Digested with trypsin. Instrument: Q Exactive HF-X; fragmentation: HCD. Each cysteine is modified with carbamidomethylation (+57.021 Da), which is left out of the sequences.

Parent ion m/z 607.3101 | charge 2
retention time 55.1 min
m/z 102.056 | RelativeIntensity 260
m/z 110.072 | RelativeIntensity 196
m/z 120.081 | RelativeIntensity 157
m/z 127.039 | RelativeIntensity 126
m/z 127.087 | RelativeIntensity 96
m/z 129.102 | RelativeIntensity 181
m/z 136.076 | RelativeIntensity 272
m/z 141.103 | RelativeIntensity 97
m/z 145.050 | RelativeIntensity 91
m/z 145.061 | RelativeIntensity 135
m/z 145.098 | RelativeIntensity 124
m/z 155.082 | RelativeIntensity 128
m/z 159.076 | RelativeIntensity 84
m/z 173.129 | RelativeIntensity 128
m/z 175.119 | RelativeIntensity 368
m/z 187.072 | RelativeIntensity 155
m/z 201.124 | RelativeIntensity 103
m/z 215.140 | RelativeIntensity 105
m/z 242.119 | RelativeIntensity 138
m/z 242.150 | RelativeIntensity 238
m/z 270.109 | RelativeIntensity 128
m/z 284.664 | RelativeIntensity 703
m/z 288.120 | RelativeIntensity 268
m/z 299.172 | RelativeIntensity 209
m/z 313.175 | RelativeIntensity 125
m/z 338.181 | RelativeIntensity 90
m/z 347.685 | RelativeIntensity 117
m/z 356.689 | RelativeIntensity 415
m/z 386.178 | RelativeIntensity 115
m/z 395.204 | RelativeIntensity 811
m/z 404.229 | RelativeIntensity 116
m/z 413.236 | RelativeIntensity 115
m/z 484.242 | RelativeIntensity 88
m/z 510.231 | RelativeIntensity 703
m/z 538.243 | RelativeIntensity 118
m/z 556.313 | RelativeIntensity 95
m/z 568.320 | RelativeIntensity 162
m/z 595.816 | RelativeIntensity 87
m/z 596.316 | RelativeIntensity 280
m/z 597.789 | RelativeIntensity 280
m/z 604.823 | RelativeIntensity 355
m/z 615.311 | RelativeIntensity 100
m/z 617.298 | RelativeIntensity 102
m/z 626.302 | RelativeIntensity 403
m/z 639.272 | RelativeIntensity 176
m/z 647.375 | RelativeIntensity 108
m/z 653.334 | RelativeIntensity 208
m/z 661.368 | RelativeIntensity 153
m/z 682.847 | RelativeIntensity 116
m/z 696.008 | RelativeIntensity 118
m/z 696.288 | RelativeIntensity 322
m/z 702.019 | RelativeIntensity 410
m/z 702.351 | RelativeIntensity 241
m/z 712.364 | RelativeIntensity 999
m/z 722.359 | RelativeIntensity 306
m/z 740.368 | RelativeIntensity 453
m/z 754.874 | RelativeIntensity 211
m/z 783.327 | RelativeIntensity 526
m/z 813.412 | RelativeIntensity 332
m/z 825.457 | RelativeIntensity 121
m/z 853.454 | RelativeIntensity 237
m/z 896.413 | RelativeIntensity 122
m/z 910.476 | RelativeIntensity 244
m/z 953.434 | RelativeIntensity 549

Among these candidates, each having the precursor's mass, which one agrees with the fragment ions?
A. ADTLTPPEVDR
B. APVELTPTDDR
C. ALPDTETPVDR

A
Per candidate, the matched b and y ions number 7 for A, 1 for B and 1 for C.

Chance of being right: 99%
Marked peaks:
mz,ion
712.364,y6
356.689,y6(2+)
175.119,y1
813.412,y7
288.120,b3
102.056,immonium E
187.072,b2
270.109,b3-H2O
615.311,y5
484.242,b5-H2O
159.076,a2